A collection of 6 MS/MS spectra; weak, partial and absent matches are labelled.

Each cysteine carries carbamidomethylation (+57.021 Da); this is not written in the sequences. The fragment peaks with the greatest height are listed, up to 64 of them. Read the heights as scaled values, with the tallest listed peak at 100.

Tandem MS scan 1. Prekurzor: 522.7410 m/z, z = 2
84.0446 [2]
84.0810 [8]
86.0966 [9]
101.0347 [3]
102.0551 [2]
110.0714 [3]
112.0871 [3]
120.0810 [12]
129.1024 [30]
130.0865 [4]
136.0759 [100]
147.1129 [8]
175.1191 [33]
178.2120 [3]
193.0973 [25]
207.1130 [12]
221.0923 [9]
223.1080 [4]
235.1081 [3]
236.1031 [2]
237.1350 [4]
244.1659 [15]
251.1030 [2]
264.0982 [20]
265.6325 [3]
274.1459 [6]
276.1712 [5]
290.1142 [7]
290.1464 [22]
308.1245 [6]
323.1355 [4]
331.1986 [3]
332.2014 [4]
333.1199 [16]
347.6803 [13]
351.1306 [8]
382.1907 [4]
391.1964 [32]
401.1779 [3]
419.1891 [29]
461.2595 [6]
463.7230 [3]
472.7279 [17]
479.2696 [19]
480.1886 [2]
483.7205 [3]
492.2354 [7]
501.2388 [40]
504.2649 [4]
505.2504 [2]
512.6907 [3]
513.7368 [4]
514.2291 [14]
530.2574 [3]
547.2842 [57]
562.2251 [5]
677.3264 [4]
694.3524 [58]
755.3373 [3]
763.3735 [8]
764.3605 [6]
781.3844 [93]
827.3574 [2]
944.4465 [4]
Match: (+42.01)-GYSFKEDR selected as M+1 (0.90)
Residues the ladder does not order: none
Assignments: 136.0759 -> imm Y, 781.3844 -> y6, 694.3524 -> y5, 547.2842 -> y4, 175.1191 -> y1, 391.1964 -> y6++, 419.1891 -> y3, 290.1464 -> y2, 472.7279 -> y7++, 347.6803 -> y5++, 120.0810 -> imm F, 84.0810 -> imm K-NH3, 763.3735 -> y6-H2O, 274.1459 -> y4++, 764.3605 -> y6-NH3, 276.1712 -> int. FK, 944.4465 -> y7, 382.1907 -> y6-H2O++, 677.3264 -> y5-NH3, 223.1080 -> int. YS-CO, 401.1779 -> y3-H2O, 530.2574 -> y4-NH3, 265.6325 -> y4-NH3++, 112.0871 -> imm R-NH3, 463.7230 -> y7-H2O++, 235.1081 -> a2, 102.0551 -> imm E, 84.0446 -> imm E-H2O, 251.1030 -> int. YS

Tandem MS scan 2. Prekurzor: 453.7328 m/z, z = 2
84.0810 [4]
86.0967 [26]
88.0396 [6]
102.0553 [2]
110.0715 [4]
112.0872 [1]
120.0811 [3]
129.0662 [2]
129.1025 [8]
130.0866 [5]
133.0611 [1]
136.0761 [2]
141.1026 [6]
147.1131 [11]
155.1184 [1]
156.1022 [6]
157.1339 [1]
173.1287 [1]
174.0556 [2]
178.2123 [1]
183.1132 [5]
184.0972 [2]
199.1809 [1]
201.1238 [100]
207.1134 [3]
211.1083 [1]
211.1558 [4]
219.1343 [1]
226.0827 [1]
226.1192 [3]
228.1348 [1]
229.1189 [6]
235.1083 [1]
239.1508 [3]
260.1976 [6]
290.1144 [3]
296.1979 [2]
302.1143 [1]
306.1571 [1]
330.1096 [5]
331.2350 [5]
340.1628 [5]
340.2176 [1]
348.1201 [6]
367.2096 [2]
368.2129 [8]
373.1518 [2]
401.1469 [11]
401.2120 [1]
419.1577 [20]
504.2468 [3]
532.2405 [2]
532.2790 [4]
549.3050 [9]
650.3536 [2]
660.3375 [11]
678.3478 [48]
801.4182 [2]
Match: TN(+0.98)MAN(+0.98)LIK (0.99)
Residues the ladder does not order: T1-M3, N5-L6
Assignments: 86.0967 -> imm L/I, 419.1577 -> b4, 147.1131 -> y1, 401.1469 -> b4-H2O, 129.1025 -> y1-H2O, 260.1976 -> y2, 348.1201 -> b3, 330.1096 -> b3-H2O, 130.0866 -> y1-NH3, 84.0810 -> imm K-NH3

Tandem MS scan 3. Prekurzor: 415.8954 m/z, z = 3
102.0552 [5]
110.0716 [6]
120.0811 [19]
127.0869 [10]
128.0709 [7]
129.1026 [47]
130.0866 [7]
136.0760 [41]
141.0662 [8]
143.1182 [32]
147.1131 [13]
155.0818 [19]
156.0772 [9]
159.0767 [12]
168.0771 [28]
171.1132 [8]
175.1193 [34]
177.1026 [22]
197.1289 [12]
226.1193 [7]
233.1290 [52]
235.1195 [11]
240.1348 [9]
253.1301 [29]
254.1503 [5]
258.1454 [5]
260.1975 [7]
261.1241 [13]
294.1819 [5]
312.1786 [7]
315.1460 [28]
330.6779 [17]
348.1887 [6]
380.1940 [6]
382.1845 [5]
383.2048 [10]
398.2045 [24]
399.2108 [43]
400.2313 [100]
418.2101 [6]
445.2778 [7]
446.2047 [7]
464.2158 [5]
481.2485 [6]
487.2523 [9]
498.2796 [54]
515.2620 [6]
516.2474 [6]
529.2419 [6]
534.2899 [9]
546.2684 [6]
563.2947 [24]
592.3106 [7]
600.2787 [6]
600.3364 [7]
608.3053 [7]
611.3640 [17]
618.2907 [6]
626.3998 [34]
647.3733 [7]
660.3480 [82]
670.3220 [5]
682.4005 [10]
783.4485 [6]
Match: none found

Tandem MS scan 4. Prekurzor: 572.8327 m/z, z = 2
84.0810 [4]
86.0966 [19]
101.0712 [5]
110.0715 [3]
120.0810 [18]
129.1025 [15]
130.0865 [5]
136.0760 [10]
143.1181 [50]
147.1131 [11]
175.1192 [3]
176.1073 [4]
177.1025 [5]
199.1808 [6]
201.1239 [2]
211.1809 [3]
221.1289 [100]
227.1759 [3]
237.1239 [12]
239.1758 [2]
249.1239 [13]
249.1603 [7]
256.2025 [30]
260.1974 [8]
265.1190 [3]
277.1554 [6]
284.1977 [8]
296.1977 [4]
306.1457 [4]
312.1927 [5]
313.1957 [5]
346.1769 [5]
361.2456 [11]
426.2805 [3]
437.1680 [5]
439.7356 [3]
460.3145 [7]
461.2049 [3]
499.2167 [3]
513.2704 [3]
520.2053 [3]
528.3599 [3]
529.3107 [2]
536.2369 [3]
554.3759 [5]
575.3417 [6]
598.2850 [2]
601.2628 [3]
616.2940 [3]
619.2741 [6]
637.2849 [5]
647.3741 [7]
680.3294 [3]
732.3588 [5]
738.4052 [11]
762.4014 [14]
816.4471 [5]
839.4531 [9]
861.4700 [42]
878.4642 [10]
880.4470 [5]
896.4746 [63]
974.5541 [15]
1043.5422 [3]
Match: (+42.01)-KIEKETNIK (0.95)
Residues the ladder does not order: E3-N7
Assignments: 143.1181 -> a1, 861.4700 -> y7, 256.2025 -> a2, 86.0966 -> imm L/I, 129.1025 -> y1-H2O, 974.5541 -> y8, 147.1131 -> y1, 284.1977 -> b2, 260.1974 -> y2, 130.0865 -> y1-NH3, 84.0810 -> imm K-NH3

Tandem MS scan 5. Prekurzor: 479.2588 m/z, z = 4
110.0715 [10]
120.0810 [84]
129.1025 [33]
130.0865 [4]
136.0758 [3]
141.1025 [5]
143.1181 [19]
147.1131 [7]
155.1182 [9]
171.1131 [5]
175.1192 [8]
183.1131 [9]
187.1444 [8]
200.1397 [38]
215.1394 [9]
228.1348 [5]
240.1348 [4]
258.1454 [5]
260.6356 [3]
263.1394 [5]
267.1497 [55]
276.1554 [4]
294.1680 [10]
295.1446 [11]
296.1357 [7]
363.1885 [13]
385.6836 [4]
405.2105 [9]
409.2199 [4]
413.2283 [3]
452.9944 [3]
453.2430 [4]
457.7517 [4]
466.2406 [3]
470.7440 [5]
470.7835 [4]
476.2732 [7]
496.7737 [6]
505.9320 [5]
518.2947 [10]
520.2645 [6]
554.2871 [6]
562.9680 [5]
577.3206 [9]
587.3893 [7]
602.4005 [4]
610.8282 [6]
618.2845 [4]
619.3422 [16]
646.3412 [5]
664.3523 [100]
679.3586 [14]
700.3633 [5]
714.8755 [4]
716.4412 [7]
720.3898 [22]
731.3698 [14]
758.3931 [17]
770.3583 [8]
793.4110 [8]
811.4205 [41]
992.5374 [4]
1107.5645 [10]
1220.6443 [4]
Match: NIGISAHIDSGKTTLTER selected as M+1 (0.90)
Residues the ladder does not order: N1-I2, G3-I4, S10-K12, T16-E17
Assignments: 200.1397 -> a2, 720.3898 -> y6, 758.3931 -> y14++, 619.3422 -> y5, 679.3586 -> y12++, 1107.5645 -> y10, 110.0715 -> imm H, 518.2947 -> y4, 405.2105 -> y3, 175.1192 -> y1, 296.1357 -> int. SAH, 554.2871 -> y10++, 610.8282 -> y11++, 496.7737 -> y9++, 228.1348 -> b2, 258.1454 -> int. GIS, 505.9320 -> y14+++, 240.1348 -> int. GIS-H2O, 992.5374 -> y9, 409.2199 -> int. ISAH, 1220.6443 -> y11, 714.8755 -> y13++

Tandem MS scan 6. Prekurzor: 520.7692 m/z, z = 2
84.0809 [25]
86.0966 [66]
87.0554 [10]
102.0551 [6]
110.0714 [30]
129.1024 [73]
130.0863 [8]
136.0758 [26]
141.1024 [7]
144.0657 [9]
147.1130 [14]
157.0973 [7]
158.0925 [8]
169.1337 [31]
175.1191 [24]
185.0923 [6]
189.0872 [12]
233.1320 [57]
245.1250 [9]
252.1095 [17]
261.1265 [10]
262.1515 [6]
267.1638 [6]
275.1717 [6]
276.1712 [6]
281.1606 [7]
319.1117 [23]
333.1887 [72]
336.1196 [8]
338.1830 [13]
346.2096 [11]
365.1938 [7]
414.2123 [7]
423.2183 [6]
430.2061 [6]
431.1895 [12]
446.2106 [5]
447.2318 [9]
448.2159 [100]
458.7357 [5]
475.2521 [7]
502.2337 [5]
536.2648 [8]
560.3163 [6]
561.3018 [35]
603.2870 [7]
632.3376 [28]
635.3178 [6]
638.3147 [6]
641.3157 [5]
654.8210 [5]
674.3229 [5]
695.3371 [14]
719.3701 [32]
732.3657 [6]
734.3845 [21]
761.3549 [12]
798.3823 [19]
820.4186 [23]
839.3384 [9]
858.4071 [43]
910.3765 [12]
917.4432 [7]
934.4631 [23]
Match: PYFIAN(+0.98)ASR selected as M+1 (0.90)
Residues the ladder does not order: P1-Y2, I4-A5
Assignments: 448.2159 -> y4, 333.1887 -> y3, 86.0966 -> imm L/I, 233.1320 -> a2, 632.3376 -> y6, 136.0758 -> imm Y, 175.1191 -> y1, 431.1895 -> y4-NH3, 761.3549 -> b7-NH3, 261.1265 -> b2, 447.2318 -> int. FIAN(+0.98), 245.1250 -> y2-NH3, 158.0925 -> y1-NH3, 262.1515 -> y2, 430.2061 -> y4-H2O

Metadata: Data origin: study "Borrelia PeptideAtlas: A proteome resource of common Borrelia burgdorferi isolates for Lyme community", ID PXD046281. organism=Borreliella burgdorferi. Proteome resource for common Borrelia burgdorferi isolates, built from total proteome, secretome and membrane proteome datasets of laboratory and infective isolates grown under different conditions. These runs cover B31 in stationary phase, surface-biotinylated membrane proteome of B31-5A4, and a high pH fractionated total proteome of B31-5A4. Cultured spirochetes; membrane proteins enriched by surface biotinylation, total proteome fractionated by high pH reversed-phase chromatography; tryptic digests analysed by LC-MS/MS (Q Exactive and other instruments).